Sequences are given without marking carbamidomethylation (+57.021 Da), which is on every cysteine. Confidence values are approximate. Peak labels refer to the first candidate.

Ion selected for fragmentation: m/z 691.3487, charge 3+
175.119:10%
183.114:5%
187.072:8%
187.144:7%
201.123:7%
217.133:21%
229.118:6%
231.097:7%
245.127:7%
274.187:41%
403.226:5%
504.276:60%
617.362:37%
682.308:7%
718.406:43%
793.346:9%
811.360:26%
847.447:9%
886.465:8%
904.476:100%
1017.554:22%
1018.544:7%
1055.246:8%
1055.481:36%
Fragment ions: 175.119 (y1) | 187.072 (GE internal) | 201.123 (a2) | 217.133 (PF-CO internal) | 229.118 (b2) | 231.097 (TE internal) | 245.127 (PF internal) | 274.187 (y2) | 403.226 (y3) | 504.276 (y4) | 617.362 (y5) | 682.308 (b7) | 718.406 (y6) | 793.346 (b8-H2O) | 811.360 (b8) | 847.447 (y7) | 886.465 (y8-H2O) | 904.476 (y8) | 1017.554 (y9) | 1055.481 (b10)
Leading candidate: LDGASHTEPFLGETLTEVR
Posterior probability: 99%
PTMs: none
Formula: C90H142N24O32
Error: +1.0 ppm
Neutral mass: 2071.024 Da
Order not fixed by the main ion series: L1-D2, G3-T7, P9-F10

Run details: The sample was taken from Microbacterium sp. Recorded for this sample: strain: Viu2A. Proteolytic enzyme: trypsin. Data acquired on Q Exactive HF.